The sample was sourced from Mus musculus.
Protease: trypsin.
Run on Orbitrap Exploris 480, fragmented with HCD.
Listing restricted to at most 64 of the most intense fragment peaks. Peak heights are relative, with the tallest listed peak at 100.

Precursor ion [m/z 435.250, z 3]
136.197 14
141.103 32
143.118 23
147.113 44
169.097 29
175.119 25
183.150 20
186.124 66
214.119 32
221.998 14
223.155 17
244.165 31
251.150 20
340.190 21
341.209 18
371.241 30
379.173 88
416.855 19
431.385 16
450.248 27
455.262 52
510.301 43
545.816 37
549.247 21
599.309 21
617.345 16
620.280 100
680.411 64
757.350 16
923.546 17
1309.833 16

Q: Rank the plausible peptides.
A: NVAPLEPKPNPK
Estimated probability: 0.99

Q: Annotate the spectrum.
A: y1 at 147.113, y2 at 244.165, y4 at 455.262, y6 at 680.411, y9^2 at 510.301, y10^2 at 545.816, b2 at 214.119, a2 at 186.124, int. PLE at 340.190

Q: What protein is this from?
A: RAS protein activator like-3 (Rasal3, Q8C2K5), residues 118 to 129.

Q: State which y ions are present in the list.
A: y1, y2, y4, y6, y9 and y10.

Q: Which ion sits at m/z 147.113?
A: The peak at m/z 147.113 comes from y1, that is, the last residue (K), charge 1+.